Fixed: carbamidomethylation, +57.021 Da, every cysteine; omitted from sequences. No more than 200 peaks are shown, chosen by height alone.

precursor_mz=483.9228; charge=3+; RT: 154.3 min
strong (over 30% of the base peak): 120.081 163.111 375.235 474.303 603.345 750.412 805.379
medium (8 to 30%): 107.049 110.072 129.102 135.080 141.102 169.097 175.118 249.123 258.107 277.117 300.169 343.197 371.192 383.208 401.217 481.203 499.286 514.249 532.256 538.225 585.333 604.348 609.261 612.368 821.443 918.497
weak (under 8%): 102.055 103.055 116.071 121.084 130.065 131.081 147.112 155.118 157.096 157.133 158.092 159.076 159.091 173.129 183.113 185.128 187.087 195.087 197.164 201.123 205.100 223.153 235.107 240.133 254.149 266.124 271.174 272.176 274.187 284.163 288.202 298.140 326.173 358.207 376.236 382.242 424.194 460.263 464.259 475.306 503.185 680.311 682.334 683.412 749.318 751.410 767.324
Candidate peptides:
* LWTMPAFEVSLR - 99%
Modifications: none | Molecular formula: C68H104N16O17S | Measured neutral mass: 1448.747 Da | Order not fixed by the main ion series: L1-W2
Fragment ions: imm. F (120.081) | y4+ (474.303) | y5+ (603.345) | y3+ (375.235) | y6+ (750.412) | y1+ (175.118) | b3+ (401.217) | internal PA-CO (141.102) | y5-H2O+ (585.333) | b3-H2O+ (383.208) | b4-H2O+ (514.249) | b2+ (300.169) | internal FE (277.117) | internal PA (169.097) | y8+ (918.497) | y7+ (821.443) | internal FE-CO (249.123) | b4+ (532.256) | y5+ isotope (604.348) | internal SL-CO (173.129) | imm. W (159.091) | y3+ isotope (376.236) | imm. E (102.055) | internal SL-H2O (183.113) | internal SL (201.123) | y6+ isotope (751.410) | b6-H2O+ (682.334) | a2+ (272.176) | y1-NH3+ (158.092) | y4+ isotope (475.306) | y3-NH3+ (358.207) | y2+ (288.202) | imm. F isotope (121.084) | y2-NH3+ (271.174)

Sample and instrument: For digestion, trypsin was used. The peptides were measured on Q Exactive Plus.